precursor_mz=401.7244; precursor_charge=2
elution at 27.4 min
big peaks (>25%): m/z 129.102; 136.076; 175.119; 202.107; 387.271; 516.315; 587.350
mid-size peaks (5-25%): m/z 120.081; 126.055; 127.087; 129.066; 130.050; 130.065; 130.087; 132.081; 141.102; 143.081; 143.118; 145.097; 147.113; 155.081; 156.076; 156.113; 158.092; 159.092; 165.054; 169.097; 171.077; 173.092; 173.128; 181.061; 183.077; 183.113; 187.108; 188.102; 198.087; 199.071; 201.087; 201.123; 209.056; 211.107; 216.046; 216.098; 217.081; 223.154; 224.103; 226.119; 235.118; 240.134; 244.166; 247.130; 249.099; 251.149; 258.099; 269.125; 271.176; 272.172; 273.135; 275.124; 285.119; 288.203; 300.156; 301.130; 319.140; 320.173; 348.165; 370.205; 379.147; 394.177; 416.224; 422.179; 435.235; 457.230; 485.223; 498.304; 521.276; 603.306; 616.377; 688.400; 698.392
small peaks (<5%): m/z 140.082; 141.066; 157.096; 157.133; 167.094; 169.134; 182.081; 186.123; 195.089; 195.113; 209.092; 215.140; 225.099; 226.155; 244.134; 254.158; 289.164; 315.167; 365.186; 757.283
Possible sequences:
1. NTAEVLR (80%)
2. NTADIIR (20%)
Ions assigned under the best match: 158.092 (y1-NH3), 175.119 (y1), 188.102 (a2), 198.087 (b2-H2O), 199.071 (b2-NH3), 216.098 (b2), 269.125 (b3-H2O), 271.176 (y2-NH3), 288.203 (y2), 300.156 (int(AEV)), 387.271 (y3), 498.304 (y4-H2O), 516.315 (y4), 587.350 (y5), 688.400 (y6)

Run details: Experimental condition: material: conidial surface peptides (trypsin shaving); medium: potato dextrose agar. The proteins were cleaved with trypsin. Data were collected on Q Exactive HF.